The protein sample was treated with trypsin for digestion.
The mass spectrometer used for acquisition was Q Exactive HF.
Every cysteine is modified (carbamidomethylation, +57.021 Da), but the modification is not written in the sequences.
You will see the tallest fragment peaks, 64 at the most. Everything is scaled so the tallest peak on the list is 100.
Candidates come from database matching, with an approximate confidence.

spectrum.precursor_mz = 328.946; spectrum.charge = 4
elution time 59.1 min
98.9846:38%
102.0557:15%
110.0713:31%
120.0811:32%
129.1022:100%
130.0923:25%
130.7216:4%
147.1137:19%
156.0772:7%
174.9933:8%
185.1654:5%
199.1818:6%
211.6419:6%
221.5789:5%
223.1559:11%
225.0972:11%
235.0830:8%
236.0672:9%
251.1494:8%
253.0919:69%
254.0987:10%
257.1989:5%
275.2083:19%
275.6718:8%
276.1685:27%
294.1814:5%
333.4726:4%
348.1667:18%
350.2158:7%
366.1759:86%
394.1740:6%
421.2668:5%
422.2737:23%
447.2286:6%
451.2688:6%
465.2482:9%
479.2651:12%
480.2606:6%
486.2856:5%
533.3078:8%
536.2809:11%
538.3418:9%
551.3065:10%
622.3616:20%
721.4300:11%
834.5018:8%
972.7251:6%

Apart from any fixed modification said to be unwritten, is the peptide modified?
None to report.

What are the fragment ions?
102.06 Imm-E, 110.07 Imm-H, 120.08 Imm-F, 129.10 y1-H2O, 147.11 y1, 199.18 a2, 211.64 y3²⁺, 257.20 y2-H2O, 275.21 y2, 276.17 y4²⁺, 366.18 internal IDH, 422.27 y3, 447.23 internal VAEF, 451.27 a4, 465.25 internal DHLV, 479.27 b4, 486.29 y8²⁺, 533.31 y4-H2O, 622.36 y5, 721.43 y6, 834.50 y7

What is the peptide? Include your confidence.
1. IIDHLVAEFKK: confident

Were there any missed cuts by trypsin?
The peptide has 1, after K10.

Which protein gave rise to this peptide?
Chaperone protein DnaK (dnaK, Q04LY0, Streptococcus pneumoniae), residues 206 to 216.